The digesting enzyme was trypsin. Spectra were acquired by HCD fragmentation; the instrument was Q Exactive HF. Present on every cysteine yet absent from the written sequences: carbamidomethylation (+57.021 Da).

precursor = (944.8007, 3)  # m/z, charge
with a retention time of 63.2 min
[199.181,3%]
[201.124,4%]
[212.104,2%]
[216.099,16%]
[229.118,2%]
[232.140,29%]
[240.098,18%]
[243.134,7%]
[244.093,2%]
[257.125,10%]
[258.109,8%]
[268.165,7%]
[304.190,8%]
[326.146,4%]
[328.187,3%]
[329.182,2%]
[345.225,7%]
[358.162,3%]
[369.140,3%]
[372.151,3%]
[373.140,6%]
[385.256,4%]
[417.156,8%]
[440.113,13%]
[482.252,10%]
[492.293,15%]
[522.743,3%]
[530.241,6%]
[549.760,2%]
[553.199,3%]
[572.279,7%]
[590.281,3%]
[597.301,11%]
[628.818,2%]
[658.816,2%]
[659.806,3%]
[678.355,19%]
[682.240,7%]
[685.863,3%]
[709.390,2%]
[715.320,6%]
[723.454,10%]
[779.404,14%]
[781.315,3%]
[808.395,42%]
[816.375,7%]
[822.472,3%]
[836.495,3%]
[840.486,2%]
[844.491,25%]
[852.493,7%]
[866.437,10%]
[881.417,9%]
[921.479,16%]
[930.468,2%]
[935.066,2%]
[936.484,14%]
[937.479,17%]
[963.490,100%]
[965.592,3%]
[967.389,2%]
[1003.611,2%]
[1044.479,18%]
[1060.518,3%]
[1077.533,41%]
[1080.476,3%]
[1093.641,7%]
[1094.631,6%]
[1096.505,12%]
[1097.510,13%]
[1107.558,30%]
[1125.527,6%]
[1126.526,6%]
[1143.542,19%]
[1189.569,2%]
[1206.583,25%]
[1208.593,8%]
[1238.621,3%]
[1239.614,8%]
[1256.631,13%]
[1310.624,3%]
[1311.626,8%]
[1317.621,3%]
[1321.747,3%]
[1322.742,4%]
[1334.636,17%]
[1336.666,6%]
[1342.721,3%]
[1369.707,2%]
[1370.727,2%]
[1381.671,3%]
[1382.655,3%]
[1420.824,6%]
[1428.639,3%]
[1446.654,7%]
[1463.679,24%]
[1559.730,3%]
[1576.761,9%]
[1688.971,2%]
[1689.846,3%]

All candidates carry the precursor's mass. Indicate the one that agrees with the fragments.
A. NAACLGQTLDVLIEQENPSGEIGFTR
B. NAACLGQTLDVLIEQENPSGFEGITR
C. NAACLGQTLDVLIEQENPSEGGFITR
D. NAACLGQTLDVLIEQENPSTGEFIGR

Option: D; peptide: NAACLGQTLDVLIEQENPSTGEFIGR.

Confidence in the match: 0.99
Annotated peaks:
963.490 → y9
1077.533 → y10
232.140 → y2
1206.583 → y11
1463.679 → y13
1143.542 → b11
678.355 → y6
1044.479 → b10
240.098 → b3-17
1334.636 → y12
216.099 → int EN-28
492.293 → y4
779.404 → y7
1256.631 → b12
482.252 → y9(2+)
866.437 → y8
257.125 → b3
1576.761 → y14
258.109 → int EQ
1239.614 → b12-17
417.156 → b4
345.225 → y3
816.375 → b8
243.134 → int IE
1446.654 → y13-17
530.241 → b5
715.320 → b7
1126.526 → b11-17
1125.527 → b11-18
201.124 → int LD-28
1238.621 → b12-18
1559.730 → y14-17
1689.846 → y15
328.187 → int LDV
372.151 → int QEN
1369.707 → b13
212.104 → int NP
658.816 → y12-18(2+)
229.118 → int LD
244.093 → int EN